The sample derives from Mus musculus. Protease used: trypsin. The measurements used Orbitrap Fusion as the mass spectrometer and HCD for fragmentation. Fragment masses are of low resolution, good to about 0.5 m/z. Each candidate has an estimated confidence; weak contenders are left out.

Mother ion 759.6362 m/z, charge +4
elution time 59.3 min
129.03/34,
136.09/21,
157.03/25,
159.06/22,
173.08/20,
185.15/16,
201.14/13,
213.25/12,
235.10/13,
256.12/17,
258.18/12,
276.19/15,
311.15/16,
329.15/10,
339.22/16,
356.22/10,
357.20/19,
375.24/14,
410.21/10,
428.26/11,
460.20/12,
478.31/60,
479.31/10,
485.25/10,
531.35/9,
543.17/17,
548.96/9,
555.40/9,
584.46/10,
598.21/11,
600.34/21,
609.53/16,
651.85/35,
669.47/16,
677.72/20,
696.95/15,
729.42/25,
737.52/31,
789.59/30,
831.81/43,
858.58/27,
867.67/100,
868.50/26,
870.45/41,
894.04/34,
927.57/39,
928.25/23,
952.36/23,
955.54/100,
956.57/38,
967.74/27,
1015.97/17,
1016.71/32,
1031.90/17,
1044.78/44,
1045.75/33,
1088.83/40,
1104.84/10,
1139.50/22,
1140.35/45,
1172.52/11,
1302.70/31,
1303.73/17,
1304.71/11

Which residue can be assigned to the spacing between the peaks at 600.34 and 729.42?
The step is 129.08; glutamate (E) has residue mass 129.04 and matches it.

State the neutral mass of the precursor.
Taking the proton mass 1.00728 off the m/z and then multiplying by 4 gives 3034.516 Da.

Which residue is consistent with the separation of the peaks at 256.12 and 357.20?
Gap of 101.08 observed, consistent with residue mass 101.05 for threonine (T).

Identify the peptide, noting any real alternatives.
VGVTADSQCSGPSLGVFKPHIPEEQISPR
Match confidence: high, 99%

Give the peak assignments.
ion	m/z
y5	600.34
y6	729.42
y8	955.54
y8²⁺	478.31
y11	1302.70
y13²⁺	789.59
y17²⁺	967.74
y18²⁺	1015.97
y19²⁺	1044.78
y19³⁺	696.95
y21²⁺	1139.50
y23³⁺	831.81
y24³⁺	870.45
y25³⁺	894.04
y26³⁺	927.57
b3	256.12
b4	357.20
b5	428.26
b14²⁺	651.85
b4-H2O	339.22
b5-H2O	410.21
b13-NH3	1172.52
y15²⁺ or b18²⁺	867.67
y8 13C	956.57
y11 13C	1303.73